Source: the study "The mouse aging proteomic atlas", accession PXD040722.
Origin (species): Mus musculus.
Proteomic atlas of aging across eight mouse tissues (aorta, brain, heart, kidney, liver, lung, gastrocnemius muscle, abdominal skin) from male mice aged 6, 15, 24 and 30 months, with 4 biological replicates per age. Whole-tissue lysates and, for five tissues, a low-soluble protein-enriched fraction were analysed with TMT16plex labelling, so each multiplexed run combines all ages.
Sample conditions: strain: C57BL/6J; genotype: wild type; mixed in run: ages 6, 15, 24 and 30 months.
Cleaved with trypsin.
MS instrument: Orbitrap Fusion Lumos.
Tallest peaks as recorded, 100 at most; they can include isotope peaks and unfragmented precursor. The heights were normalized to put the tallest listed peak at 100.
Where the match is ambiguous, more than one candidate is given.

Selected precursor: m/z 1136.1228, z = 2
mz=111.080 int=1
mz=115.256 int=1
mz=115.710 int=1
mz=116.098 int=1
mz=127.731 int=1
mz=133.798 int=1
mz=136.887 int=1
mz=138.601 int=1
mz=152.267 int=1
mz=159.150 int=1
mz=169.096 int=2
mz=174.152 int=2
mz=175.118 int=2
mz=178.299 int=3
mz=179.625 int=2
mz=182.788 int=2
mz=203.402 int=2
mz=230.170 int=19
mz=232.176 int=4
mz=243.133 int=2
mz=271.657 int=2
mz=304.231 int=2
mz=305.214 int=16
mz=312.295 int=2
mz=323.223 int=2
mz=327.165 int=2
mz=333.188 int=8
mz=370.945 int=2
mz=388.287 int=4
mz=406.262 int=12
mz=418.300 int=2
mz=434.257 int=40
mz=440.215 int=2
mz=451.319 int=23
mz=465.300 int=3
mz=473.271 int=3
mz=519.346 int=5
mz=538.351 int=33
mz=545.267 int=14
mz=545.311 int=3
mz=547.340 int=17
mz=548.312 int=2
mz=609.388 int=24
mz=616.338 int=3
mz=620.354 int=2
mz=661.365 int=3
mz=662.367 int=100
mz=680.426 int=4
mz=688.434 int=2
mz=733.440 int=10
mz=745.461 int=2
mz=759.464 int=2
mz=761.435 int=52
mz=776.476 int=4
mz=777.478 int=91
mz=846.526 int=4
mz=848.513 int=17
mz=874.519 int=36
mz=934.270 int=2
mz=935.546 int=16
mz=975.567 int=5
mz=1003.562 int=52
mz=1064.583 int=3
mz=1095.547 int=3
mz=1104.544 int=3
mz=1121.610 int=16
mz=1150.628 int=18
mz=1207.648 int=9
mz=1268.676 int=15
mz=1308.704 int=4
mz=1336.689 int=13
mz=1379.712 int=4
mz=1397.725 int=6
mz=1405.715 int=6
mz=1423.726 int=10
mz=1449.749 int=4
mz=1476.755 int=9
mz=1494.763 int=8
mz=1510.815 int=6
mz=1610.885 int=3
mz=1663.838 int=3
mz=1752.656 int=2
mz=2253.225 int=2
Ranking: {"[TMTpro]-EIDVLEFGESAPAASK[TMTpro]": "99%"}
Chemical formula: C89[13C]14H165N19[15N]4O33 | Precursor mass error: +0.8 ppm | Backbone bonds with an ion: 15 of 15 | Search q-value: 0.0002 | Taxon: Mus musculus | Measured neutral mass: 2270.231 Da | Stretches of unproven order: none
Peaks accounted for: 451.319: y1, 538.351: y2, 609.388: y3, 680.426: y4, 777.478: y5, 848.513: y6, 935.546: y7, 1064.583: y8, 1121.610: y9, 1268.676: y10, 1397.725: y11, 1510.815: y12, 434.257: b1, 547.340: b2, 662.367: b3, 761.435: b4, 874.519: b5, 1003.562: b6, 1150.628: b7, 1207.648: b8, 1336.689: b9, 1423.726: b10, 1494.763: b11, 759.464: y5-H2O, 1379.712: y11-H2O, 1405.715: b10-H2O, 1476.755: b11-H2O, 406.262: a1, 519.346: a2, 733.440: a4, 846.526: a5, 975.567: a6, 1308.704: a9, 169.096: internal AP, 243.133: internal LE, 327.165: internal SAPA, 305.214: intact tag